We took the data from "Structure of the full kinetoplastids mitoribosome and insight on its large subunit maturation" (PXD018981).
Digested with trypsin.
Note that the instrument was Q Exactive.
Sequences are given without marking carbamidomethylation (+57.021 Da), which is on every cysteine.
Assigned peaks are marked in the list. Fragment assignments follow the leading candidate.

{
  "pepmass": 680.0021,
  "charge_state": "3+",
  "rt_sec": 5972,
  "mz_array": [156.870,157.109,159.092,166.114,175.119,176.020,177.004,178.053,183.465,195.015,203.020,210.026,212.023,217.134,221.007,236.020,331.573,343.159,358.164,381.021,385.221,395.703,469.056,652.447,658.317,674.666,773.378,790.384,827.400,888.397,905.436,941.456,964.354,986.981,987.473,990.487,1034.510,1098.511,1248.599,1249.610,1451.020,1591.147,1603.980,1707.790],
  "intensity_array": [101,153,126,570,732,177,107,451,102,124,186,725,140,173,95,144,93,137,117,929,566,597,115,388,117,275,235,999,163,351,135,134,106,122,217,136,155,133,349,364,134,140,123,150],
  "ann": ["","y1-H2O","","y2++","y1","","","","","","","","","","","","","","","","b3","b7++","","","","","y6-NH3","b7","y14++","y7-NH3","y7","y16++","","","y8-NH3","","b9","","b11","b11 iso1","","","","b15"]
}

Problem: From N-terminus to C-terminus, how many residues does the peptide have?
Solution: It has 17 residues.

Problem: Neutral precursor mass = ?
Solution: Taking the proton mass 1.00728 off the m/z and then multiplying by 3 gives 2036.984 Da.

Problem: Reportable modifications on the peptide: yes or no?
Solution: No modification to report.

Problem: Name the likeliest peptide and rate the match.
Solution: RLDAYGNPFVDMQAERR 99%